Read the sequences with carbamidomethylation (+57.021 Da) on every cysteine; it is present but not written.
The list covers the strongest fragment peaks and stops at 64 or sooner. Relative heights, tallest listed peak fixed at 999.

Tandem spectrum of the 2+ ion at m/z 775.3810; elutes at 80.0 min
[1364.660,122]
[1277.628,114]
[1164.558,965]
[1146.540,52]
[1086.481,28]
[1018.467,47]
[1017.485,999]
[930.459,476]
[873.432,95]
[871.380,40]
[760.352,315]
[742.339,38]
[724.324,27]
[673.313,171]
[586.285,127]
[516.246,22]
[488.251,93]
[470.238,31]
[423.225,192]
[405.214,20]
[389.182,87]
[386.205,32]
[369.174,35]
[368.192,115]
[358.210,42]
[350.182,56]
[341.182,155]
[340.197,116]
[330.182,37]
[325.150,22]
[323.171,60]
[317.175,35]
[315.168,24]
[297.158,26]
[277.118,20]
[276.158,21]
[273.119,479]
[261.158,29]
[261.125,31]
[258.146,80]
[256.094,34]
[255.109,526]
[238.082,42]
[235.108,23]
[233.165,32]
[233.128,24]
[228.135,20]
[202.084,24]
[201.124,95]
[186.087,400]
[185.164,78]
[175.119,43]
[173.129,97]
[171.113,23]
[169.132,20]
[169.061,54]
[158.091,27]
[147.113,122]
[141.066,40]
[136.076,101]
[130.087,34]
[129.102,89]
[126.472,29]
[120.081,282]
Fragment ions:
147.113,y1 +K
276.158,y2 +E
423.225,y3 +F
586.285,y4 +Y
673.313,y5 +S
760.352,y6 +S
873.432,y7 +L
930.459,y8 +G
1017.485,y9 +S
1164.558,y10 +F
1277.628,y11 +L
1364.660,y12 +S
186.087,b2 +AN
273.119,b3 +S
386.205,b4 +L
129.102,y1-H2O
130.087,y1-NH3
258.146,y2-H2O
405.214,y3-H2O
742.339,y6-H2O
1146.540,y10-H2O
169.061,b2-NH3
255.109,b3-H2O
256.094,b3-NH3
368.192,b4-H2O
369.174,b4-NH3
516.246,b5-NH3
158.091,a2
358.210,a4
171.113,internal GL
173.129,internal SL-CO
201.124,internal SL
202.084,internal NS
233.165,internal LF-CO
235.108,internal FS
261.158,internal LF
277.118,internal FE
297.158,internal NSL-H2O
315.168,internal NSL
120.081,immonium F
136.076,immonium Y
Top candidate: ANSLFSGLSSYFEK
Certainty: firm, 99%
Modified residues: none | Elemental formula: C71H104N16O23 | Intensity explained: 85% | Bond coverage: 12 of 13 | From protein: RRM domain-containing protein (SMACR_00702, A0A8S8ZWS9) | Residues: 169-182 | Protein's organism: Sordaria macrospora | Neutral mass: 1548.747 Da

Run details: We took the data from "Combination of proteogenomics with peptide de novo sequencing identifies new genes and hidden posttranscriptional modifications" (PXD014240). Sampled organism(s): Sordaria macrospora. Recorded for this sample: strain: R19027 (wild type); genotype: wild type; genome: PRJNA391581; material: mycelium; time: 7 days; medium: BMM liquid medium; method: trypsin digestion, pH 8. Proteolysis: trypsin.